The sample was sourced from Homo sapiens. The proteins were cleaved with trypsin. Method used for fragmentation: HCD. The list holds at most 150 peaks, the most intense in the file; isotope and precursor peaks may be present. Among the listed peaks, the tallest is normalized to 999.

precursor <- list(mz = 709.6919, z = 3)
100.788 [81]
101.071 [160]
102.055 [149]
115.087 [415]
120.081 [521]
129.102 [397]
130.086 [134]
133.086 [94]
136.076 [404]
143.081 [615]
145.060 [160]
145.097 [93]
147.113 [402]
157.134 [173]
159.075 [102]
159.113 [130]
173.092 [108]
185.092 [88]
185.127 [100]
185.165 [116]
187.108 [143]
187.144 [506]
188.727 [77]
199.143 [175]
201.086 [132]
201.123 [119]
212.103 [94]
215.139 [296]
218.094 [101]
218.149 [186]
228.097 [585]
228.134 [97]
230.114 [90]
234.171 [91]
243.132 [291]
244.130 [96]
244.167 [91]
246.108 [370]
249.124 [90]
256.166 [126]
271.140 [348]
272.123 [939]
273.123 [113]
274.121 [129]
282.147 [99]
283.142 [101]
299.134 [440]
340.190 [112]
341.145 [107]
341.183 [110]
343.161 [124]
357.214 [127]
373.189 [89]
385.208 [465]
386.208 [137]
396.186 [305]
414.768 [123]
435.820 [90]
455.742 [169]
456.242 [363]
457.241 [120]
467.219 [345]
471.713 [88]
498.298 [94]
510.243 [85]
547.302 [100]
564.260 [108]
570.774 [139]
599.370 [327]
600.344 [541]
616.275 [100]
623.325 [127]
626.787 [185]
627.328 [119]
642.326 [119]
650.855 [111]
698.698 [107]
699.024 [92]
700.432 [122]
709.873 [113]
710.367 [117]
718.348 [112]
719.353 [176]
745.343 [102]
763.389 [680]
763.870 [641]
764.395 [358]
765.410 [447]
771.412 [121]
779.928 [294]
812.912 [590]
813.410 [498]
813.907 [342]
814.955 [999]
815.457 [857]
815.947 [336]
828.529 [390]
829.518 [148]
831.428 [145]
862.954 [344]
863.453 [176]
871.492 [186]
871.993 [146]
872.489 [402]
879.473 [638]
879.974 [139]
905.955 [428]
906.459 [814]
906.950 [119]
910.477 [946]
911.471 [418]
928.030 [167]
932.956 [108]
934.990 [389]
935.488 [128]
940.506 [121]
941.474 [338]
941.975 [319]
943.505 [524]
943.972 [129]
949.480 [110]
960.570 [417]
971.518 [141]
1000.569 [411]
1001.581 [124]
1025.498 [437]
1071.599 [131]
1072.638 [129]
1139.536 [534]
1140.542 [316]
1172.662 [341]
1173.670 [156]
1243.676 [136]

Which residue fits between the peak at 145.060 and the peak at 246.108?
The gap is 101.048, which matches threonine (T), residue mass 101.048.

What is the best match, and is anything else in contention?
- SGTASVVC[+57.0215]LLNN[+0.9840]FYPREAK (secure)

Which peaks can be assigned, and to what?
910.477 y7
906.459 y15²⁺+i
763.389 y12²⁺
812.912 y13²⁺
228.097 b3-H2O
600.344 y5
1139.536 y9
120.081 immonium F
813.410 y13²⁺+i
299.134 b4-H2O
1025.498 y8
905.955 y15²⁺
136.076 immonium Y
147.113 y1
129.102 y1-H2O
246.108 b3
456.242 int. LLNN[+0.9840]
813.907 y13²⁺+2i
941.474 y16²⁺
941.975 y16²⁺+i
1140.542 y9+i
218.149 y2
455.742 y7²⁺
145.060 b2
102.055 immonium E
130.086 y1-NH3
357.214 int. ASVV
343.161 int. LNN[+0.9840]
457.241 int. LLNN[+0.9840]+i
201.123 y2-NH3
932.956 y16-NH3²⁺
212.103 int. GTA-H2O
230.114 int. GTA
373.189 int. VC[+57.0215]L

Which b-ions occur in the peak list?
b2 and b3.

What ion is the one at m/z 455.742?
The peak at m/z 455.742 is y7²⁺: the last 7 residues (FYPREAK), charge 2+.